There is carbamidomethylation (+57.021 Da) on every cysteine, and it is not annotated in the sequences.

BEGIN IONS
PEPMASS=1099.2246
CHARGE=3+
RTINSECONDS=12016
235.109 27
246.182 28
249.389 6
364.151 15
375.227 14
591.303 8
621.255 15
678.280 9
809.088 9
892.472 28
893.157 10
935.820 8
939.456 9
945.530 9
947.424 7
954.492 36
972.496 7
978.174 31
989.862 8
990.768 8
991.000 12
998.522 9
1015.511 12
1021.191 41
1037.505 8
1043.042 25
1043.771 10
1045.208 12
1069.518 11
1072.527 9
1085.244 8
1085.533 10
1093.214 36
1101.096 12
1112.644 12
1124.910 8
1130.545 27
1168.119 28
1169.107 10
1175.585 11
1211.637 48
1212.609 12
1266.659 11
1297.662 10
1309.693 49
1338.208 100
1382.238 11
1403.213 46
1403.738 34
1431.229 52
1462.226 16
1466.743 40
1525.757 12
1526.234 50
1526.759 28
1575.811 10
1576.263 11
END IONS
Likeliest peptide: YAEAGEGPVSHLATTVLQRYDVSFITDEVK, 90%
Formula: C147H227N37O49 | Theoretical neutral mass: 3294.6408 Da | Matched intensity: 53% | Protein: Microsomal triglyceride transfer protein large subunit (Mttp, O08601) | Position in protein: 492-521 | Taxon: Mus musculus | Precursor neutral mass: 3294.652 Da | Residues whose order the peaks leave open: Y1-A2, G5-E6, P8-V9, H11-L12, A13-R19, D21-I25, T26-D27, V29-K30
Peaks accounted for: 1338.208 y24^2, 1431.229 y26^2, 1309.693 y23^2, 1211.637 y21^2, 1021.191 y28^3, 1466.743 y27^2, 1093.214 prec-18^3, 978.174 y27^3, 1168.119 y20^2, 246.182 y2, 235.109 b2, 1043.042 y18^2, 364.151 b3, 621.255 b6, 375.227 y3, 1525.757 b28^2, 991.000 b19^2, 678.280 b7, 998.522 y17-18^2, 1072.527 b20^2, 591.303 y5

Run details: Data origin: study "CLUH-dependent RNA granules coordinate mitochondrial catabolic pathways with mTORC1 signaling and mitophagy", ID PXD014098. The sample derives from Mus musculus. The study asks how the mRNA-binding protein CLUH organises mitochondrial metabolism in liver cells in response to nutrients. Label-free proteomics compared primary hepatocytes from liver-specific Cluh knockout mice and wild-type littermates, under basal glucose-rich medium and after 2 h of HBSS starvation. Experimental condition: material: primary hepatocytes; genotype: liver-specific Cluh knockout. The digestion used trypsin. The instrument in this experiment was Q Exactive; ions were fragmented by HCD.